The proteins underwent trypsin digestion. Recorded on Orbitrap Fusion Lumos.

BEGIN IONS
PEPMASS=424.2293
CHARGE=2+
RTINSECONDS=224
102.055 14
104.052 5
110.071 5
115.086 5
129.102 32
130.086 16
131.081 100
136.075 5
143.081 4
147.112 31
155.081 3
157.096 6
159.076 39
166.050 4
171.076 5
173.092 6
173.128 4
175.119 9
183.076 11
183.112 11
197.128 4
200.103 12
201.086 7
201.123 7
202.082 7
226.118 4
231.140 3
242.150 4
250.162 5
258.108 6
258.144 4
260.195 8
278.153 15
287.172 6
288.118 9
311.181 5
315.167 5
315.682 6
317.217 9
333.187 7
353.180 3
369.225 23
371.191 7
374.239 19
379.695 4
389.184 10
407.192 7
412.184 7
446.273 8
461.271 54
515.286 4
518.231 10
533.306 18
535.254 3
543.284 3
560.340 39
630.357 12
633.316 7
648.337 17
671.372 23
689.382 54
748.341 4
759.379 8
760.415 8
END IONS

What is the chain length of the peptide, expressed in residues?
It has 9 residues.

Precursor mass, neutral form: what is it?
Subtract 1.00728 from the m/z and multiply the result by 2: 846.444 Da.

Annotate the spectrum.
147.112 → y1
260.195 → y2
317.217 → y3
374.239 → y4
461.271 → y5
231.140 → y5^2
560.340 → y6
689.382 → y7
760.415 → y8
159.076 → b2
288.118 → b3
129.102 → y1-H2O
130.086 → y1-NH3
671.372 → y7-H2O
131.081 → a2
173.092 → int AE-CO
183.076 → int AE-H2O
201.086 → int AE
202.082 → int SGG
315.167 → int SGGL
102.055 → imm E

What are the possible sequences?
  SAEVSGGLK (confidence 0.99)

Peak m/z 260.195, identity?
The signal at m/z 260.195 corresponds to y2, namely the last 2 residues (LK), charge 1+.

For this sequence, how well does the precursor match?
Expected m/z 424.2296; deviation -0.8 ppm.

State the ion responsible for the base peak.
m/z 131.081, ion a2, the first 2 residues (SA), charge 1+, minus CO.